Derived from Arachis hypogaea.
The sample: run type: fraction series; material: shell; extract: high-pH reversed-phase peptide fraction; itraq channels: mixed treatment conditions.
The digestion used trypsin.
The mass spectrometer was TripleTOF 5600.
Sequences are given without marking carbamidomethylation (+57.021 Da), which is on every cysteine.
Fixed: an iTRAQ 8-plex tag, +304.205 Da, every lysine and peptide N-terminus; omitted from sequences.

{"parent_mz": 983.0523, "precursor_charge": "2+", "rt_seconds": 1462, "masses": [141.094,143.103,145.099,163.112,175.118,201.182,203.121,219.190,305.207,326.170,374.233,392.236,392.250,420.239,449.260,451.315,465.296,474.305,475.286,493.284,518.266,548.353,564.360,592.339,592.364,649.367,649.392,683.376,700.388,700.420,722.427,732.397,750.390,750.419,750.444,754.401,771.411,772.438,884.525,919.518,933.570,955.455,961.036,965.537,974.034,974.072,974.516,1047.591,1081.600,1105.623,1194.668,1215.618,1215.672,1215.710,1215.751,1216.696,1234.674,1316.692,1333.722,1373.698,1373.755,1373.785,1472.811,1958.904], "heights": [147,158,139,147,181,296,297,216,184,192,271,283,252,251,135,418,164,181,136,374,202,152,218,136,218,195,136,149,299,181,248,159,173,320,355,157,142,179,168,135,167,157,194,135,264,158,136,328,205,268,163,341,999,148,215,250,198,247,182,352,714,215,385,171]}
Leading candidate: STVGTPAYIAPEVLSR - 99%
Modified residues: only the fixed ones
Molecular formula: C81[13C]7H145N22[15N]O27
Theoretical neutral mass: 1964.0885 Da
Error: +0.8 ppm
Bond coverage: 11 of 15
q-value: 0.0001
Observed mass: 1964.090 Da
Order taken from the database: P6-A7, P11-E12, V13-S15
Identified fragments:
| m/z | ion |
|---|---|
| 1215.672 | y_11 |
| 1373.755 | y_13 |
| 1472.811 | y_14 |
| 493.284 | b_2 |
| 1047.591 | y_9 |
| 750.419 | b_5 |
| 700.388 | y_6 |
| 974.034 | precursor-H2O²⁺ |
| 392.250 | b_1 |
| 592.364 | b_3 |
| 564.360 | a_3 |
| 1081.600 | b_8 |
| 326.170 | internal PEV |
| 474.305 | y_4 |
| 175.118 | y_1 |
| 884.525 | y_8 |
| 465.296 | a_2 |
| 1194.668 | b_9 |
| 754.401 | y_7-NH3 |
| 683.376 | y_6-NH3 |
| 649.392 | b_4 |
| 475.286 | b_2-H2O |